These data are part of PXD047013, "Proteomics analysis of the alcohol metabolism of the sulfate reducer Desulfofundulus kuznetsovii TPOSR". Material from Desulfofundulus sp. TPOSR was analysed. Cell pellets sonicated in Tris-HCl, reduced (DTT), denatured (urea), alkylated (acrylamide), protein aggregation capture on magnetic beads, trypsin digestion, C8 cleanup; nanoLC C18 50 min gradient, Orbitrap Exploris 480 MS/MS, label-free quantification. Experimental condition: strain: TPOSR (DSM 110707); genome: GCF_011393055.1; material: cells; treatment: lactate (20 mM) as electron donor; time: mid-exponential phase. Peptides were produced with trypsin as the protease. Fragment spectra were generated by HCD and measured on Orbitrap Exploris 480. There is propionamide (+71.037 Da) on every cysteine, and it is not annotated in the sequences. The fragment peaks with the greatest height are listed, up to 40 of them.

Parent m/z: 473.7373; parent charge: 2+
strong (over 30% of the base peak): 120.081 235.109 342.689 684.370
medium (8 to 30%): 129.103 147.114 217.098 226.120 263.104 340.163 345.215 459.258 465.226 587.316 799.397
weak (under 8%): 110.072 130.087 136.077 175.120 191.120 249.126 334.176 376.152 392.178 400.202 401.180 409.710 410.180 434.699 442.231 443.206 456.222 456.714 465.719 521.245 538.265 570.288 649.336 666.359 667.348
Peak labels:
  120.081 immonium F
  129.103 y1-H2O
  130.087 y1-NH3
  147.114 y1
  226.120 internal PQ
  235.109 a2
  263.104 b2
  334.176 y6-NH3 2+
  340.163 internal PQN
  342.689 y6 2+
  345.215 y3
  400.202 y7 2+
  442.231 y4-NH3
  459.258 y4
  465.226 precursor-NH3 2+
  538.265 internal PQNPT
  570.288 y5-NH3
  587.316 y5
  666.359 y6-H2O
  667.348 y6-NH3
  684.370 y6
  799.397 y7
Sequence: FDPQNPTK
Match probability: 99%
Chemical formula: C42H63N11O14
Error: +4.7 ppm
Bonds covered: 6 of 7
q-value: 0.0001
Measured neutral mass: 945.460 Da
Stretches of unproven order: P6-T7